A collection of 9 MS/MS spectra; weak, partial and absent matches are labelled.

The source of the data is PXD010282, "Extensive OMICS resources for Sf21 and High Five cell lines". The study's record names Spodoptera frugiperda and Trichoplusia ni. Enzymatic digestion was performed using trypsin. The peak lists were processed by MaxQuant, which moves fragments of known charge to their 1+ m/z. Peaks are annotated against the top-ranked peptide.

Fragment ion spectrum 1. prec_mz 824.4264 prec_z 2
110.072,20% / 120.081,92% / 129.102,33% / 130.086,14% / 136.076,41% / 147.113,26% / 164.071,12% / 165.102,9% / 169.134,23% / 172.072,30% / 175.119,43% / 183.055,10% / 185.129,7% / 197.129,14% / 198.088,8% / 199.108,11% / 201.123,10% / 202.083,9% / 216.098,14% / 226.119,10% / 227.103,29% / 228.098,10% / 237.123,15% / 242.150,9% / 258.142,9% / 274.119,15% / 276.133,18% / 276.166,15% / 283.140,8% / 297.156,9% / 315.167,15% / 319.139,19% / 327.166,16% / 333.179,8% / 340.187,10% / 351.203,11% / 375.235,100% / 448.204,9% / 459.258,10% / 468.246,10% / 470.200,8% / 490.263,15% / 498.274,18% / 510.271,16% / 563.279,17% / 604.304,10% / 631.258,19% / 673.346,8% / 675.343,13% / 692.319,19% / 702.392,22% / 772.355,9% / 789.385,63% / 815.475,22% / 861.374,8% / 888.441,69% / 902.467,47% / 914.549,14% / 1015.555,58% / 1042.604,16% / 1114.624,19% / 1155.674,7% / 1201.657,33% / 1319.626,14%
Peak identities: 120.08 = imm(F), 172.07 = b2, 175.12 = y1, 198.09 = int. QS-18, 201.12 = int. SL, 216.10 = int. QS, 276.13 = int. FQ, 297.16 = int. QSV-18, 315.17 = int. QSV, 319.14 = b3, 375.24 = y3, 490.26 = y4, 604.30 = y5, 675.34 = y6, 772.36 = y7-17, 789.39 = y7, 902.47 = y8, 1015.56 = y9, 1114.62 = y10, 1201.66 = y11
Best match: GNFQSVLINANN[Deamidated]SLR, 98%
Elemental formula: C70H114N22O24
Calculated mass: 1646.8376 Da
Cleavages seen: 12 of 14
Order taken from the database: G1-N2, S13-L14

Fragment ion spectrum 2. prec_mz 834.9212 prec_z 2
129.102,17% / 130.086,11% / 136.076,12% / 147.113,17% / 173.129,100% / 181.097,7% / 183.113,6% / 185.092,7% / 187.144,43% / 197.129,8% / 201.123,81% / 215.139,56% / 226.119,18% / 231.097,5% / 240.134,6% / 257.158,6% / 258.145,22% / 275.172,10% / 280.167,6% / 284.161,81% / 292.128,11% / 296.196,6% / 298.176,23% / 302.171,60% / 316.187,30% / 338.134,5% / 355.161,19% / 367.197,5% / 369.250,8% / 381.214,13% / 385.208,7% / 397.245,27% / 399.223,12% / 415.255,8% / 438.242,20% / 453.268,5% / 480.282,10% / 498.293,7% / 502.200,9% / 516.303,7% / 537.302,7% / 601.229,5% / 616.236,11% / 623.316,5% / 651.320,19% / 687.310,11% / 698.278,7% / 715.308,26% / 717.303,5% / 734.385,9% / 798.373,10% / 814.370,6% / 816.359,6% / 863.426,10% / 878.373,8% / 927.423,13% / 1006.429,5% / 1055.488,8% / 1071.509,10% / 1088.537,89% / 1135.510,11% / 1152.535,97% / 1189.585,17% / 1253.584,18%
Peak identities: 129.10 = y1-18, 130.09 = y1-17, 136.08 = imm(Y), 147.11 = y1, 173.13 = a2, 183.11 = b2-18, 187.14 = int. TL-28, 197.13 = int. TL-18, 201.12 = b2, 215.14 = int. TL, 226.12 = int. PQ, 258.15 = y2-17, 275.17 = y2, 284.16 = b3-18, 292.13 = int. YQ, 298.18 = int. TLT-18, 302.17 = b3, 316.19 = int. TLT, 355.16 = int. PQE, 397.25 = b4-18, 415.26 = b4, 498.29 = b5-18, 502.20 = int. PQEM[Oxidation], 516.30 = b5, 537.30 = y4, 616.24 = int. PQEM[Oxidation]N, 715.31 = int. PQEM[Oxidation]NV, 734.39 = y6-64, 863.43 = y7-64, 927.42 = y7, 1055.49 = y8, 1088.54 = y9-64, 1135.51 = y9-17, 1152.54 = y9, 1189.59 = y10-64, 1253.58 = y10
Best match: TVTLTPQEM[Oxidation]NVYQK at M+1, 99%
Elemental formula: C72H118N18O25S
Calculated mass: 1666.8236 Da
Cleavages seen: 9 of 13
Order taken from the database: T1-V2, E8-N10, V11-Y12

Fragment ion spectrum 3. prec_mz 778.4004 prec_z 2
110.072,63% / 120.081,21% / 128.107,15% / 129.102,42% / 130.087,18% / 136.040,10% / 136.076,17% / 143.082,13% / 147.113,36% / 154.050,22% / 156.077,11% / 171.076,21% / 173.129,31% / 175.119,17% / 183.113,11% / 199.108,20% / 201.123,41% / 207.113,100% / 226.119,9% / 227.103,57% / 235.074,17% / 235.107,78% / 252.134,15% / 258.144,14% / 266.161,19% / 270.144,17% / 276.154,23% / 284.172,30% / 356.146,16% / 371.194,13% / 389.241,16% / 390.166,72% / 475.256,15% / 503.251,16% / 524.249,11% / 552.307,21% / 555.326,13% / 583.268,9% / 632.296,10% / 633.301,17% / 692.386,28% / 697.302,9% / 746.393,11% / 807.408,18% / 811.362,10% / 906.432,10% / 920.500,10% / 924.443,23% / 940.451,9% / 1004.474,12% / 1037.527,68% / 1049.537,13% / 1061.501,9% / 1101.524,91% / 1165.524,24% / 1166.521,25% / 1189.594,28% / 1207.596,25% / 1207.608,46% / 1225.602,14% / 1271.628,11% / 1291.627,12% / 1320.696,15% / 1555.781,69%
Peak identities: 110.07 = imm(H), 120.08 = imm(F), 129.10 = y1-18, 130.09 = y1-17, 147.11 = y1, 207.11 = a2, 235.11 = b2, 266.16 = y2-18, 284.17 = y2, 555.33 = y5, 692.39 = y6, 807.41 = y7, 920.50 = y8, 1049.54 = y9, 1189.59 = y11-18, 1207.61 = y11, 1271.63 = b12, 1320.70 = y12
Best match: SFIGTEIDHSAIHK at M+1, 99%
Elemental formula: C69H107N19O22
Calculated mass: 1553.7838 Da
Cleavages seen: 9 of 13
Order taken from the database: S1-F2, G4-T5, S10-I12

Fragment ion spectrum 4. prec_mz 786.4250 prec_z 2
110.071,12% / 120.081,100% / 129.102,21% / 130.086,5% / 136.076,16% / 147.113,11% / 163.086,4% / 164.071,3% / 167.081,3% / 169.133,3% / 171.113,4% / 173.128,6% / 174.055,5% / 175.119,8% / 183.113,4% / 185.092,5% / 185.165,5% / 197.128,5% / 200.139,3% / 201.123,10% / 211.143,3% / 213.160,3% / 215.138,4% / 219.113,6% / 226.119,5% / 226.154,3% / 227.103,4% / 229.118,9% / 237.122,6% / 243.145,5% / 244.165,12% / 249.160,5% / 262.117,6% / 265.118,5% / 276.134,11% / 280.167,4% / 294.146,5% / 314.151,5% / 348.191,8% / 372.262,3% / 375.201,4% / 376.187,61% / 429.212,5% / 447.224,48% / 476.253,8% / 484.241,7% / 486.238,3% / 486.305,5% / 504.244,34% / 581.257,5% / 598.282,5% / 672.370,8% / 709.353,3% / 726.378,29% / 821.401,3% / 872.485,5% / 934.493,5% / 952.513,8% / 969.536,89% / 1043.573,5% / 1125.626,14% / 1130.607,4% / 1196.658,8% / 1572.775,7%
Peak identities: 120.08 = imm(F), 129.10 = y1-18, 130.09 = y1-17, 147.11 = y1, 167.08 = int. PS-18, 169.13 = int. VP-28, 171.11 = int. LG, 185.09 = int. PS, 197.13 = int. VP, 201.12 = a2, 219.11 = int. FA, 226.15 = y2-18, 229.12 = b2, 243.15 = int. NK, 244.17 = y2, 276.13 = int. FAG, 348.19 = a3, 372.26 = y3, 375.20 = int. FAGV, 376.19 = b3, 429.21 = b4-18, 447.22 = b4, 476.25 = a5, 484.24 = int. PSLGE, 486.24 = b5-18, 486.31 = y4, 504.24 = b5, 598.28 = int. PSLGEN, 672.37 = y6, 872.49 = y8, 952.51 = y9-17, 969.54 = y9, 1125.63 = y11, 1196.66 = y12
Best match: [Formyl]-SLFAGVPSLGENKPK, 85%; none of these, 15%
Elemental formula: C71H114N18O22
Calculated mass: 1570.8355 Da
Cleavages seen: 11 of 14
Order taken from the database: S1-L2, S8-L9, G10-E11

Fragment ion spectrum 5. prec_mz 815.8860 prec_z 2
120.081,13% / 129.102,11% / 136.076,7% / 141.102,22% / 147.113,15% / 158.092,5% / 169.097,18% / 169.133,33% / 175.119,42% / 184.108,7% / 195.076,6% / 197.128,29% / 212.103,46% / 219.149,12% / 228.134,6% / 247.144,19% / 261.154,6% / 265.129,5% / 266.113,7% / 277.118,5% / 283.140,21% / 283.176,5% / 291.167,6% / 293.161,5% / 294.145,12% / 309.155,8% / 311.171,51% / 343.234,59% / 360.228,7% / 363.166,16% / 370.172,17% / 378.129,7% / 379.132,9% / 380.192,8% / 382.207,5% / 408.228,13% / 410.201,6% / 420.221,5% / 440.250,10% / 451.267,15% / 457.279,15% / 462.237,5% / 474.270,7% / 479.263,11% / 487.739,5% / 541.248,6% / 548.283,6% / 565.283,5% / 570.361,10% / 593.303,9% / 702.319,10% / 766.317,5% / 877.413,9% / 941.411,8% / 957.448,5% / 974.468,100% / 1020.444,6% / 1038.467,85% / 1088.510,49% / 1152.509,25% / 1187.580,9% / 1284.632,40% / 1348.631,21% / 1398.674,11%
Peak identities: 141.10 = a2, 158.09 = y1-17, 169.10 = b2, 175.12 = y1, 265.13 = b3-18, 266.11 = b3-17, 283.14 = b3, 309.16 = int. PNP, 311.17 = int. NPV, 363.17 = b4-17, 370.17 = int. NPGT, 380.19 = b4, 451.27 = a5, 462.24 = b5-17, 479.26 = b5, 593.30 = b6, 766.32 = y6-17, 877.41 = y8-64, 941.41 = y8, 974.47 = y9-64, 1038.47 = y9, 1088.51 = y10-64, 1152.51 = y10, 1187.58 = y11-64, 1284.63 = y12-64, 1348.63 = y12, 1398.67 = y13-64
Best match: APNPVNPGTW[Dioxidation]SGM[Oxidation]VR, 90%
Elemental formula: C69H107N21O23S
Calculated mass: 1629.7569 Da
Cleavages seen: 7 of 14
Order taken from the database: A1-P2, G8-V14

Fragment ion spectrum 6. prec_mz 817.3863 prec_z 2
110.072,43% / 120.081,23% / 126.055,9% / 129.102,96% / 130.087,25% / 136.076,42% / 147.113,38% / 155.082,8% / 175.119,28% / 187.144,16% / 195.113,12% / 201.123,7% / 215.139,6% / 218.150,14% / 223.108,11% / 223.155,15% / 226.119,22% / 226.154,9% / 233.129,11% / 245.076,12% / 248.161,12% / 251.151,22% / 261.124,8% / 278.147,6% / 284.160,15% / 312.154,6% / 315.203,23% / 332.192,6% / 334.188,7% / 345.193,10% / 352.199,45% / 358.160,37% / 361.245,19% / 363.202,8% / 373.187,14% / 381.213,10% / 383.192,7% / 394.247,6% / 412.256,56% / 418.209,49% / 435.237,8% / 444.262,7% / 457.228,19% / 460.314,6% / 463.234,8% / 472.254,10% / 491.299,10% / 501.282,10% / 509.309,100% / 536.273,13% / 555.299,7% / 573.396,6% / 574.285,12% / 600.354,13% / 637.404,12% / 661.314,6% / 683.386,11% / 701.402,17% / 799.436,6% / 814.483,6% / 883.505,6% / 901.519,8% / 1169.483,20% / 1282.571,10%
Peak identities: 110.07 = imm(H), 129.10 = y1-18, 130.09 = y1-17, 147.11 = y1, 187.14 = a2, 201.12 = y2-17, 215.14 = b2, 218.15 = y2, 332.19 = y3, 334.19 = b3-18, 352.20 = b3, 463.23 = y4, 1169.48 = y10, 1282.57 = y11
Best match: TLHLTMDETEMNAK, 90%
Elemental formula: C67H112N18O25S2
Calculated mass: 1632.7487 Da
Cleavages seen: 7 of 13
Order taken from the database: T1-L2, T5-E10

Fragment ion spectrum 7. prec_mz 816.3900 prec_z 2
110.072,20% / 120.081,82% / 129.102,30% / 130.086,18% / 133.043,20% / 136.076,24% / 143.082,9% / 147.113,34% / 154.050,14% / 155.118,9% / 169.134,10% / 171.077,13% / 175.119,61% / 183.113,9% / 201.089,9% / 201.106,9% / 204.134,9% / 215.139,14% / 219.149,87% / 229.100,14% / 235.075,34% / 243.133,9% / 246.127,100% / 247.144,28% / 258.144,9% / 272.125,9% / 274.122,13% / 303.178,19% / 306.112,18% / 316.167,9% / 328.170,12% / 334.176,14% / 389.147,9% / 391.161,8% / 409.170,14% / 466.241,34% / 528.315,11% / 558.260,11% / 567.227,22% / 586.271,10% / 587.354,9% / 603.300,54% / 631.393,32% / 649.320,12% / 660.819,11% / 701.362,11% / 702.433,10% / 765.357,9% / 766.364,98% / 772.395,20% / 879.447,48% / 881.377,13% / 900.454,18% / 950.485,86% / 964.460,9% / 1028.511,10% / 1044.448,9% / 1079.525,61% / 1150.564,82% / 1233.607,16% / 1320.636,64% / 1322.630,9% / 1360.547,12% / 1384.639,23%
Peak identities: 110.07 = imm(H), 120.08 = imm(F), 136.08 = imm(Y), 175.12 = y1, 201.09 = int. AE, 219.15 = a2, 235.08 = int. SM[Oxidation], 247.14 = b2, 272.13 = int. AEA, 303.18 = y2, 306.11 = int. SM[Oxidation]A, 316.17 = b3-18, 334.18 = b3, 466.24 = y3, 586.27 = y4-17, 603.30 = y4, 766.36 = y5, 879.45 = y6, 950.49 = y7, 1079.53 = y8, 1150.56 = y9, 1233.61 = y10-64, 1320.64 = y11-64, 1384.64 = y11
Best match: FVSM[Oxidation]AEAIYHYQR at M+1, 99%
Elemental formula: C74H107N19O21S
Calculated mass: 1629.7610 Da
Cleavages seen: 11 of 12
Order taken from the database: F1-V2

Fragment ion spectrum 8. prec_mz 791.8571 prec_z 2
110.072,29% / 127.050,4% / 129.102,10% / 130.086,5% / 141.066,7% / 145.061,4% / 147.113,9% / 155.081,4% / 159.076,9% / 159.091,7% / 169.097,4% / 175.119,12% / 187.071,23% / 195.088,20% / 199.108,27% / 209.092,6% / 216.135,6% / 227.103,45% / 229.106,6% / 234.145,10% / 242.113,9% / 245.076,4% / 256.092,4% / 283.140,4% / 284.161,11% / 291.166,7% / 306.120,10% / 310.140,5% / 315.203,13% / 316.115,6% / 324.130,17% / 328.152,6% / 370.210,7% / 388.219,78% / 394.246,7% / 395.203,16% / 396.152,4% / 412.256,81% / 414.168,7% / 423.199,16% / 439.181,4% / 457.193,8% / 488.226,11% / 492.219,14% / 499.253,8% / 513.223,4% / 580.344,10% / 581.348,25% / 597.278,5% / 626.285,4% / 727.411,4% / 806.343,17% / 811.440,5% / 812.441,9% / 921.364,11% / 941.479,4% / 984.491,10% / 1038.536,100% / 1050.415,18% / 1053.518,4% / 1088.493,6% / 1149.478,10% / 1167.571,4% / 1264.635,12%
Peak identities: 110.07 = imm(H), 129.10 = y1-18, 130.09 = y1-17, 147.11 = y1, 159.09 = imm(W), 195.09 = b2, 216.14 = y2-18, 234.15 = y2, 242.11 = int. PGS, 283.14 = int. PAN, 291.17 = y3, 306.12 = b3-18, 324.13 = b3, 370.21 = y4-18, 388.22 = y4, 395.20 = a4, 423.20 = b4, 499.25 = y5-17, 1050.42 = b9-17
Best match: HGEVC[Carbamidomethyl]PANW[Oxidation]QPGSK, 65%; HGEVC[Carbamidomethyl]P[Oxidation]ANWQPGSK, 5%; none of these, 30%
Same sequence; the site is what is uncertain.

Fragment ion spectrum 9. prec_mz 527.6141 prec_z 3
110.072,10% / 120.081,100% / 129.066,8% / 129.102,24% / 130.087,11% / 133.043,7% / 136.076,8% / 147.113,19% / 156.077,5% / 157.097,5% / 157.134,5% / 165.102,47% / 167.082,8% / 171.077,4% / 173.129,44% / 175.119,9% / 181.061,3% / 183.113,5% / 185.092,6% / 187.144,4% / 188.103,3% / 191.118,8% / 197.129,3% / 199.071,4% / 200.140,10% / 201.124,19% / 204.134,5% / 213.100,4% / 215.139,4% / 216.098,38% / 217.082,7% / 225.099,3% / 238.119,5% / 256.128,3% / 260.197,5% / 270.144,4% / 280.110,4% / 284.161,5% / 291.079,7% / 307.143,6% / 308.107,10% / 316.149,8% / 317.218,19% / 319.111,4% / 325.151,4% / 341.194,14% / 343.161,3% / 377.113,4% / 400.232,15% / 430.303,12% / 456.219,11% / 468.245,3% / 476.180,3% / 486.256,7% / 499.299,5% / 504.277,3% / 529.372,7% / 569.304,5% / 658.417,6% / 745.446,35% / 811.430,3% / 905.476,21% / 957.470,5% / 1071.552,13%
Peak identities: -
Best match: unknown